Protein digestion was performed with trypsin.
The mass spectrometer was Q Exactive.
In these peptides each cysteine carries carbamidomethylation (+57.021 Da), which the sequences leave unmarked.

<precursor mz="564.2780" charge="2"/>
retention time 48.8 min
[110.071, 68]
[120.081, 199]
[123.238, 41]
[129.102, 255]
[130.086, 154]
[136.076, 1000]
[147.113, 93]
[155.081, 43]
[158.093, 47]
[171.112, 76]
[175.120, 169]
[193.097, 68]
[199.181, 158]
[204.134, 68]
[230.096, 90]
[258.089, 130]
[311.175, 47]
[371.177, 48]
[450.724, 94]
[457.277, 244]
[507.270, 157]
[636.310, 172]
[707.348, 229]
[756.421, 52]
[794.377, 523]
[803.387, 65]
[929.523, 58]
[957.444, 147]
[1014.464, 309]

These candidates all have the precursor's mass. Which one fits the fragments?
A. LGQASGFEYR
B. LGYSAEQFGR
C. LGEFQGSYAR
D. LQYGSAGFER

B. The b and y ion matches total 4 for A, 8 for B, 4 for C and 2 for D.

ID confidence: very strong
Peak annotations: {"120.081": "F immonium", "136.076": "Y immonium", "158.093": "y1-NH3", "171.112": "b2", "175.120": "y1", "507.270": "y4", "636.310": "y5", "707.348": "y6", "794.377": "y7", "957.444": "y8", "1014.464": "y9"}